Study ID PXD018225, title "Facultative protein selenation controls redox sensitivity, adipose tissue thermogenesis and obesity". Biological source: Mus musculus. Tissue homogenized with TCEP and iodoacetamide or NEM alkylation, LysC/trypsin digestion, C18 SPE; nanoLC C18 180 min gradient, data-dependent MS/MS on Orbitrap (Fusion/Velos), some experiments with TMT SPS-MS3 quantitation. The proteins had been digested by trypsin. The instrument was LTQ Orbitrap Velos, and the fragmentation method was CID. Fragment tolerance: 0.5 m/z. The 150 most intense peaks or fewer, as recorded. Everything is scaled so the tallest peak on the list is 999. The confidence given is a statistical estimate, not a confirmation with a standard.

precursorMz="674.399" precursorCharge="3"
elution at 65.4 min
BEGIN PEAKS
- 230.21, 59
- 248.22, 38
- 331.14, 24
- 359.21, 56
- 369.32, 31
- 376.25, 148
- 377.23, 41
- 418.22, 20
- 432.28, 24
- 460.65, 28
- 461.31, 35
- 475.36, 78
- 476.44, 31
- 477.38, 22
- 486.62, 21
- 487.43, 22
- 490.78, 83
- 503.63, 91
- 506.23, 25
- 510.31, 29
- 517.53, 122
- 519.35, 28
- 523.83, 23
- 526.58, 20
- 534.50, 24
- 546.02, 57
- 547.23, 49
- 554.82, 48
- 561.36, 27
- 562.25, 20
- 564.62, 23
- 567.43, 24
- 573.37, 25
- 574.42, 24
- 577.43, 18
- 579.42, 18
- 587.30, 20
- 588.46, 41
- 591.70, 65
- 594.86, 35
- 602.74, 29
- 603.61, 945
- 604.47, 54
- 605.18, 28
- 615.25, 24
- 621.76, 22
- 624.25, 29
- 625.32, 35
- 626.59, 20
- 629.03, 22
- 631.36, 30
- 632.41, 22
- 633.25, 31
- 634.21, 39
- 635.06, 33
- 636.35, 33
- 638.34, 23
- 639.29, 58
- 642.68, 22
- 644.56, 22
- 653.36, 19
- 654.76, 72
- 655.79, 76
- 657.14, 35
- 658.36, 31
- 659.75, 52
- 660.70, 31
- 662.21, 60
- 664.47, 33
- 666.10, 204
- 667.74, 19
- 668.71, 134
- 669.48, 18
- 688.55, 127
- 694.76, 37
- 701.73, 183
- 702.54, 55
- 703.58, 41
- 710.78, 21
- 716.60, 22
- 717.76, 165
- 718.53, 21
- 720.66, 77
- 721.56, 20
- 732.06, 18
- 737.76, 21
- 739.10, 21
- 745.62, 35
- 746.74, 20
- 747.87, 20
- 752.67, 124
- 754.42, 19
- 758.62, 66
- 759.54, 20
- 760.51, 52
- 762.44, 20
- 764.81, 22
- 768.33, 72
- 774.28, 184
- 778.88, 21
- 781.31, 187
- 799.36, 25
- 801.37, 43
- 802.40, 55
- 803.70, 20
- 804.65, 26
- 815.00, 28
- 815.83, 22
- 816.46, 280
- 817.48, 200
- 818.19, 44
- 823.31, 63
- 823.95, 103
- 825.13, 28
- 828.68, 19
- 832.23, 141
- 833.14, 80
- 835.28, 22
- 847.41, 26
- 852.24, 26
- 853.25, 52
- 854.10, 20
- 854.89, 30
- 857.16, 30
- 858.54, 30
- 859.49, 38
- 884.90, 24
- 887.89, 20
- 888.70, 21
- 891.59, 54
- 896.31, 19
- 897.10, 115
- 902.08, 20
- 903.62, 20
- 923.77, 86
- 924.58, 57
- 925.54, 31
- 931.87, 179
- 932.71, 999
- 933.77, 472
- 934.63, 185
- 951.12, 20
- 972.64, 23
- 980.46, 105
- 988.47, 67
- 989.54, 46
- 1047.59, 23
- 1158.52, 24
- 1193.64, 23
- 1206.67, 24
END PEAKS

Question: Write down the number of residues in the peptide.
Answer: 11 residues in total.

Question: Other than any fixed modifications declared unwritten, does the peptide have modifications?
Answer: Yes. Modification entry: a TMT 6/10/11-plex tag on the N-terminus, a TMT 6/10/11-plex tag on K3, N-ethylmaleimide on C8 and a TMT 6/10/11-plex tag on K11.

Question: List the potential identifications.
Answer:
#1 (tmt)-EFK(tmt)GLGDC(nem)LVK(tmt) 0.99

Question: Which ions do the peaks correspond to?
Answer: 376.25 is y1; 475.36 is y2; 588.46 is y3; 816.46 is y4; 988.47 is y6; 1158.52 is y8; 832.23 is y10++; 517.53 is b5++; 603.61 is b7++; 717.76 is b8++; 774.28 is b9++; 668.71 is prec-H2O+++; 377.23 is y1 13C; 476.44 is y2 13C; 989.54 is y6 13C

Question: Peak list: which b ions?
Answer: b5, b7, b8 and b9.

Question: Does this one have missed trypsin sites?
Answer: The enzyme failed to cut after K3, giving a count of 1.